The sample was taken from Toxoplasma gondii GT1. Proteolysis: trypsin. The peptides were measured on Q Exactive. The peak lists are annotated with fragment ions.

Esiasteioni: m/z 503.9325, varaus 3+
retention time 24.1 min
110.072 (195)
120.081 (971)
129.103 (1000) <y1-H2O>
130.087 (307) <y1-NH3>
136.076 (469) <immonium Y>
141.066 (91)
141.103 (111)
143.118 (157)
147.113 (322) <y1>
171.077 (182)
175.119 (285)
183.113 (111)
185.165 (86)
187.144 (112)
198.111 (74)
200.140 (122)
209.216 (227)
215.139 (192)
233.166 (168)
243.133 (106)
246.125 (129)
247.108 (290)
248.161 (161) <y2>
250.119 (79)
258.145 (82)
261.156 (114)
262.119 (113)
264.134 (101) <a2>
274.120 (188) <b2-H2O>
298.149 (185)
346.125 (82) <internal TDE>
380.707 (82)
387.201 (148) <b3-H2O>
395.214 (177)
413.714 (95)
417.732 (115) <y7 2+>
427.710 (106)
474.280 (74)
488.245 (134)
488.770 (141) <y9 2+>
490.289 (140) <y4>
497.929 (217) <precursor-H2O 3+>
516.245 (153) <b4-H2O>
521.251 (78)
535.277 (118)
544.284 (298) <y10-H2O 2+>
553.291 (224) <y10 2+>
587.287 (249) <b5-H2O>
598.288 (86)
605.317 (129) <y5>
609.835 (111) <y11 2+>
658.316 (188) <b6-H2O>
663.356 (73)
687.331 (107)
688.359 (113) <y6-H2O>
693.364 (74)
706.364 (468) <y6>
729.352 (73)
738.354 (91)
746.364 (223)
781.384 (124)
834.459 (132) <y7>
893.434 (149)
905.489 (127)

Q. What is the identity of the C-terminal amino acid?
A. It is lysine (K).

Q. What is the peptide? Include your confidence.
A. QYIEAAKTDELTK
Posterior probability: 99%

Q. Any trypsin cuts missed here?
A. n = 1; after K7.

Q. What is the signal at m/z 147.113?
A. m/z 147.113 corresponds to y1, i.e. the last residue (K), charge 1+.